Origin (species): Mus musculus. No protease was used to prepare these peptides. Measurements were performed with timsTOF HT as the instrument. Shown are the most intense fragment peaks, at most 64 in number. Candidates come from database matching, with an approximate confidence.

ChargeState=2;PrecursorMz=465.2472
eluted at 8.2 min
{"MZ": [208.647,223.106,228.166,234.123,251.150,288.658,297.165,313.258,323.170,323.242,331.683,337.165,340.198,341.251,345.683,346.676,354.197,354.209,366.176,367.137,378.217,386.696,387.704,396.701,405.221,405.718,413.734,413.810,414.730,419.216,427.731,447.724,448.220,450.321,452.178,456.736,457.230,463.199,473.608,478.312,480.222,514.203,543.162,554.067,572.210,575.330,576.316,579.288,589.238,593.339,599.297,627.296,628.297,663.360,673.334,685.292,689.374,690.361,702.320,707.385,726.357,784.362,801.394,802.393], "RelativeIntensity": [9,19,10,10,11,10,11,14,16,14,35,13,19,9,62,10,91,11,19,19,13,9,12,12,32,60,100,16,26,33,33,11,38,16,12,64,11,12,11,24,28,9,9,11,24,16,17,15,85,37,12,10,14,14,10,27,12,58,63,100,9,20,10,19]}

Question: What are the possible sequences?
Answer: KVIHDNFG, confident

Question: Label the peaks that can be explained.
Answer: b6 = 707.385, b6^2 = 354.197, y5 = 589.238, precursor-NH3^2 = 456.736, y6 = 702.320, b6-NH3^2 = 345.683, b6-NH3 = 690.361, b5 = 593.339, b7^2 = 427.731, b7-NH3^2 = 419.216, internal IHDN = 480.222, y6-NH3 = 685.292, y5-NH3 = 572.210, b4 = 478.312, y7-NH3 = 784.362, y2 = 223.106, internal HDN = 367.137, internal IHD = 366.176, b5-NH3 = 576.316, b5-H2O = 575.330, a4 = 450.321, a3 = 313.258, b3-H2O = 323.242, y4 = 452.178, b6-H2O = 689.374, internal IH = 251.150, b2 = 228.166, b5-NH3^2 = 288.658, y7 = 801.394, b3 = 341.251, internal HDNF = 514.203

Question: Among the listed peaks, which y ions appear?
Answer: y2, y4, y5, y6 and y7.

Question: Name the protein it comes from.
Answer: Glyceraldehyde-3-phosphate dehydrogenase (Gapdh, P16858), residues 160 to 167; number of other genes with the same peptide: 4.